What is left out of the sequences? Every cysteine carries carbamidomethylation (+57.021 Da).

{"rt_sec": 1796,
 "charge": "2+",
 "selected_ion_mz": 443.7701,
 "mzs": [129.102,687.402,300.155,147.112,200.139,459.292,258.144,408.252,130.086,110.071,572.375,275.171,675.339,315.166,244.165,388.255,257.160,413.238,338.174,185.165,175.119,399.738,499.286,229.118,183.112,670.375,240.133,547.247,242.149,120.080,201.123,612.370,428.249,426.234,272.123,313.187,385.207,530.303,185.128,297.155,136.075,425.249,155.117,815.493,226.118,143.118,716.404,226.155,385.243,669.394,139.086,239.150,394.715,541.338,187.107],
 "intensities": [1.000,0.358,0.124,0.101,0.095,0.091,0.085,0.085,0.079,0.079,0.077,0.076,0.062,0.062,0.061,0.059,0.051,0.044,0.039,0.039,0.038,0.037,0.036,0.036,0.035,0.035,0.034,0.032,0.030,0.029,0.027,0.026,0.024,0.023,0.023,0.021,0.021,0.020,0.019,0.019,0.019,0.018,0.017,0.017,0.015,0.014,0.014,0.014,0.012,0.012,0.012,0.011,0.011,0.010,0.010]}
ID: AKDLALQK - weak, 50% / AKDIALQK - weak, 50%
Precursor neutral mass: 885.526 Da
Peaks accounted for for the leading candidate:
y1-18: 129.102
y1-17: 130.086
y1: 147.112
b2-17: 183.112
internal LA: 185.128
b2: 200.139
internal DL-28: 201.123
internal DL: 229.118
internal LQ: 242.149
y2-18: 257.160
y2-17: 258.144
y2: 275.171
b3-18: 297.155
internal DLA: 300.155
internal ALQ: 313.187
b3: 315.166
y3: 388.255
y7-17^2: 399.738
y7^2: 408.252
internal DLAL: 413.238
b4: 428.249
y4: 459.292
b5: 499.286
y5: 572.375
b6: 612.370
y6-18: 669.394
y6-17: 670.375
y6: 687.402
y7: 815.493

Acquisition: Sample conditions: organism: Brassica napus; material: rapeseed protein isolate; extract: alkaline extraction, acid precipitation, soluble at pH 7.2, ultrafiltration 3 kDa. Proteins were cut into peptides with trypsin. MS instrument: Orbitrap Exploris 480 | fragmentation: HCD.